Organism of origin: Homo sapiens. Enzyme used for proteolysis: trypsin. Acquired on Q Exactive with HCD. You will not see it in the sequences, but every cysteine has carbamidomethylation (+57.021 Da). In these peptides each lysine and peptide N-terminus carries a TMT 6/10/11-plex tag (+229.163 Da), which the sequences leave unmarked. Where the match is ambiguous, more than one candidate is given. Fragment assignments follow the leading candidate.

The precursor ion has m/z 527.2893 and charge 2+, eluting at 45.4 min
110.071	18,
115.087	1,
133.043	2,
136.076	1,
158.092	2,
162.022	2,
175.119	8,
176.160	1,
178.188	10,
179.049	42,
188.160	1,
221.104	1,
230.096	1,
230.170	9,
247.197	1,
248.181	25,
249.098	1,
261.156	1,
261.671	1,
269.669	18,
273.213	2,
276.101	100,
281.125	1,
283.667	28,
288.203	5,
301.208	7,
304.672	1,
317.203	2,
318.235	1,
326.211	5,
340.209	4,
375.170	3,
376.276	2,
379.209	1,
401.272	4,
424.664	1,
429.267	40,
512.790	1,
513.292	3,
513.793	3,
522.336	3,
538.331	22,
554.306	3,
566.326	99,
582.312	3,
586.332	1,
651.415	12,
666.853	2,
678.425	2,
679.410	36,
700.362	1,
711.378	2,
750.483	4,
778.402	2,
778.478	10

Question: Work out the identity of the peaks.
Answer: 179.049 is y1, 276.101 is y2, 375.170 is y3, 301.208 is b1, 429.267 is b2, 566.326 is b3, 679.410 is b4, 340.209 is b4++, 778.478 is b5, 273.213 is a1, 401.272 is a2, 538.331 is a3, 651.415 is a4, 750.483 is a5, 379.209 is int(QHI), 110.071 is immonium H, 133.043 is immonium C(cam), 230.170 is tag ion

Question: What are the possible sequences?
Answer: AQHIVPC (98%)

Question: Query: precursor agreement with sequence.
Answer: The calculated m/z equals 527.2893; accordingly, the error equals +0.1 ppm.